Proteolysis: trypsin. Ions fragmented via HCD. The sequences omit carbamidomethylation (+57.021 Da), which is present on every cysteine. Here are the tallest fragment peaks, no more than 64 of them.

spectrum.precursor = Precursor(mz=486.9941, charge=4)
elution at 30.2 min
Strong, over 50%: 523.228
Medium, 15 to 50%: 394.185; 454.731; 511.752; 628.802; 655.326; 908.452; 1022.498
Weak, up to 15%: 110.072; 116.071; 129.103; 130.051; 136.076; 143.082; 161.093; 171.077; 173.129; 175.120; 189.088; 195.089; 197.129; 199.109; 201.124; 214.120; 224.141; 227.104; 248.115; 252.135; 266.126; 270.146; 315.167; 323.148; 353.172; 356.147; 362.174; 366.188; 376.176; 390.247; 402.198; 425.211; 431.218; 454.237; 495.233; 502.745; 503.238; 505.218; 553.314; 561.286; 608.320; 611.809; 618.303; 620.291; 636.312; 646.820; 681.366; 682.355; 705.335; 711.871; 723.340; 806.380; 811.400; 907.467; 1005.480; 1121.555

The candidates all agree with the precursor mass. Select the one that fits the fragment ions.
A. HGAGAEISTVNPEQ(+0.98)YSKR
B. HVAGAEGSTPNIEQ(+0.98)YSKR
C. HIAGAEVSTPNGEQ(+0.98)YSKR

HGAGAEISTVNPEQ(+0.98)YSKR, option A.

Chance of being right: 99%
Fragment annotation:
- 175.120: y1
- 390.247: y3
- 553.314: y4
- 682.355: y5
- 811.400: y6
- 908.452: y7
- 454.731: y7++
- 1022.498: y8
- 511.752: y8++
- 1121.555: y9
- 561.286: y9++
- 611.809: y10++
- 655.326: y11++
- 711.871: y12++
- 195.089: b2
- 266.126: b3
- 323.148: b4
- 394.185: b5
- 523.228: b6
- 636.312: b7
- 723.340: b8
- 362.174: b8++
- 1005.480: y8-NH3
- 502.745: y8-H2O++
- 503.238: y8-NH3++
- 646.820: y11-NH3++
- 248.115: b3-H2O
- 376.176: b5-H2O
- 505.218: b6-H2O
- 618.303: b7-H2O
- 705.335: b8-H2O
- 353.172: b8-H2O++
- 806.380: b9-H2O
- 366.188: a5
- 495.233: a6
- 608.320: a7
- 161.093: int. ST-CO
- 171.077: int. ST-H2O
- 173.129: int. IS-CO
- 189.088: int. ST
- 199.109: int. PE-CO
- 201.124: int. IS
- 214.120: int. VN
- 227.104: int. PE
- 315.167: int. TVN
- 356.147: int. PEQ(+0.98)
- 402.198: int. STVN
- 431.218: int. EIST
- 110.072: immonium H
- 136.076: immonium Y